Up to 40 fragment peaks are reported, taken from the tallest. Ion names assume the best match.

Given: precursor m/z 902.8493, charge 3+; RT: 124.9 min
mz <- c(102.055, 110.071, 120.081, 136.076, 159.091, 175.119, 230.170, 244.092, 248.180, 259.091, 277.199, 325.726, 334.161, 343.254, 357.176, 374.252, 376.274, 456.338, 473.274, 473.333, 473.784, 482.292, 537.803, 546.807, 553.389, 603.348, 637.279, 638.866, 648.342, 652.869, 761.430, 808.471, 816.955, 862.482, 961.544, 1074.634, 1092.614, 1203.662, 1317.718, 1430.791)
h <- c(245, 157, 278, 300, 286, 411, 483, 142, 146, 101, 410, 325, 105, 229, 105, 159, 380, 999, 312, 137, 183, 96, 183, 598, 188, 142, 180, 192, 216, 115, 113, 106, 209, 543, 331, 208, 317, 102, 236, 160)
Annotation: 175.119 -> y1 +R; 648.342 -> y5; 761.430 -> y6 +L; 862.482 -> y7 +T; 961.544 -> y8 +V; 1074.634 -> y9 +L; 1203.662 -> y10 +E; 1317.718 -> y11 +N; 1430.791 -> y12 +L; 343.254 -> b1 +[TMT6plex]-L; 456.338 -> b2 +L; 553.389 -> b3 +P; 1092.614 -> b8; 244.092 -> NE internal; 259.091 -> EE internal; 357.176 -> LNE internal; 637.279 -> PPPSEE internal; 102.055 -> imm. E; 230.170 -> intact tag
Match: [TMT6plex]-LLPPPSEELALNELVTLTC[Carbamidomethyl]LVR (confidence 0.99)
Bond coverage: 13 of 21 | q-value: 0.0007 | Stretches of unproven order: P4-E8, L9-A10, T18-V21

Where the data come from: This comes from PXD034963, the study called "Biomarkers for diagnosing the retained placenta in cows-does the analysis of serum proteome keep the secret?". The sample derives from Bos taurus. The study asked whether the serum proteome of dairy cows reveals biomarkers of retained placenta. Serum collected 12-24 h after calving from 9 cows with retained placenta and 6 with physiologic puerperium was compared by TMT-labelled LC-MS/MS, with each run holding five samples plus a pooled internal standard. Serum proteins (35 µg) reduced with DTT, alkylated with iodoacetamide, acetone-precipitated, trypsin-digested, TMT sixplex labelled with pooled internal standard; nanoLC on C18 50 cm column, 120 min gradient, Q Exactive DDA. Sample details: material: serum; time: 12-24 h after calving; mixed groups: retained placenta and physiologic puerperium samples plus pooled internal standard. For digestion, trypsin was used. Spectra were acquired on Q Exactive.